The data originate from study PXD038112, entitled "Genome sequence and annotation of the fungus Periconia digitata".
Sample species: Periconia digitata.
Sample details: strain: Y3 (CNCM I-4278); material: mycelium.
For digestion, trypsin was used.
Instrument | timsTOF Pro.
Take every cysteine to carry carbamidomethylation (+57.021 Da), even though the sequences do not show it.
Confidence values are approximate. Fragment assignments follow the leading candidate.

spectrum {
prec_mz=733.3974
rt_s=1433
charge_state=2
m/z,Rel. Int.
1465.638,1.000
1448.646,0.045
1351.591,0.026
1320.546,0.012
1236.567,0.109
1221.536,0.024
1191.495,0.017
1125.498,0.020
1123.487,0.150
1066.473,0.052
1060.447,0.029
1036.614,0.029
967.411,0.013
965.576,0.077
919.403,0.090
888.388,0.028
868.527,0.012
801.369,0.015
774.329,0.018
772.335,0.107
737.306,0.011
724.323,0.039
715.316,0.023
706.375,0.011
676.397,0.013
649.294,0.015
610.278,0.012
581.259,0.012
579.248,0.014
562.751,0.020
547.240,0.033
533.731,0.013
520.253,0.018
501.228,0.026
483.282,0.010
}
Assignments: 868.527 y8, 965.576 y9, 1036.614 y10, 501.228 b5, 581.259 b6-17
Peptide: DNSLAPTGVHTIIK
Confidence in the match: weak, 60%
Precursor neutral mass: 1464.780 Da
Further peaks fit a co-eluting peptide: GGDLGFFGHGDMQK, 2+, precursor 733.32. Ions: 715.316 y6, 772.335 y7, 919.403 y8, 1060.447 b11, 1066.473 y9, 1191.495 b12